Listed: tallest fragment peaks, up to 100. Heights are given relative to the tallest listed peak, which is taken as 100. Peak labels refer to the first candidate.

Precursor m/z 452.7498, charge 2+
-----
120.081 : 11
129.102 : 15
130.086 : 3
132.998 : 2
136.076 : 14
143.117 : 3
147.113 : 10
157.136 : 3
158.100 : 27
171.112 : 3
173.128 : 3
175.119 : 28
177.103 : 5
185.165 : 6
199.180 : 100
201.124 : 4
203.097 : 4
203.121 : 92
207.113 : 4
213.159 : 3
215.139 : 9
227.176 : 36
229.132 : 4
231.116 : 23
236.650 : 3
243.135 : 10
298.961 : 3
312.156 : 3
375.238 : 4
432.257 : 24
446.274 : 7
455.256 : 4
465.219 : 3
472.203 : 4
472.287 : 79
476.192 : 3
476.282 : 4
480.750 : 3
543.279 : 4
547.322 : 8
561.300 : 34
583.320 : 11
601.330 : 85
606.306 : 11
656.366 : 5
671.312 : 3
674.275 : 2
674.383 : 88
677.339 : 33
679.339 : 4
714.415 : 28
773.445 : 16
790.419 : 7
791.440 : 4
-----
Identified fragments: 175.12 is y1; 432.26 is y4; 561.30 is y5; 674.38 is y6; 773.45 is y7; 231.12 is b2; 229.13 is y2-NH3; 203.12 is a2
Call: MVLESVAR, probability 0.98
Modifications: none | Molecular formula: C38H69N11O12S | Intensity explained: 34% | Backbone bonds with an ion: 5 of 7 | Source protein: CDGSH iron-sulfur domain-containing protein 2 (CISD2, Q8N5K1) | Position in protein: 1-8 | Residues whose order the peaks leave open: S5-A7

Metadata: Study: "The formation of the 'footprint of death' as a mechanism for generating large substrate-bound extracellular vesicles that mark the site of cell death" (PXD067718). Sampled organism(s): Homo sapiens. Experimental condition: strain: A431; treatment: BH3-mimetic cocktail (ABT-737 plus S63845); dose: 2.5 µM ABT-737, 0.5 µM S63845. The peptides result from digestion with trypsin. Fragmentation by HCD; spectra measured on Orbitrap Eclipse.